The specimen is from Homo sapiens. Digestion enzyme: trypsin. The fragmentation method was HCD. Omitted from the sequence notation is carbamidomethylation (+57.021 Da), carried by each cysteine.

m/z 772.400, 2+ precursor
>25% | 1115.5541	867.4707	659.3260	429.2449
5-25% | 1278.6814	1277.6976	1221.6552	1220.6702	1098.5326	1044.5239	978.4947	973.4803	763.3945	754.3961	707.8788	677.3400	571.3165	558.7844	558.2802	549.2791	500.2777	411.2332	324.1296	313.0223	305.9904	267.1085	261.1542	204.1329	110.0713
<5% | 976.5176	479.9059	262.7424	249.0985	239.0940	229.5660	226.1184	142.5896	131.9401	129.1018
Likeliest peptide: (+42.01)-SHGPKQPGAAAAPAGGK
Estimated confidence: very high
Lower-ranked matches: nothing close
PTMs: acetylation on the N-terminus | Theoretical neutral mass: 1542.7903 Da | Cleavages seen: 10 of 16 | Species: Homo sapiens | Measured neutral mass: 1542.785 Da | Residues whose order the peaks leave open: P4-K5, P7-A10, P13-A14, G16-K17
Fragment assignments: {"204.1329": "y(2)", "261.1542": "y(3)", "429.2449": "y(5)", "500.2777": "y(6)", "571.3165": "y(7)", "867.4707": "y(11)", "1220.6702": "y(14)", "1277.6976": "y(15)", "707.8788": "y(16)(2+)", "267.1085": "b(2)", "324.1296": "b(3)", "549.2791": "b(5)", "677.3400": "b(6)", "973.4803": "b(10)", "1044.5239": "b(11)", "1115.5541": "b(12)", "558.2802": "b(12)(2+)", "129.1018": "y(1)-H2O", "978.4947": "y(12)-NH3", "249.0985": "b(2)-H2O", "659.3260": "b(6)-H2O", "1098.5326": "b(12)-NH3", "763.3945": "precursor-H2O(2+)", "226.1184": "internal QP", "411.2332": "internal GPKQ", "110.0713": "imm(H)", "558.7844": "b(12)(2+) 13C"}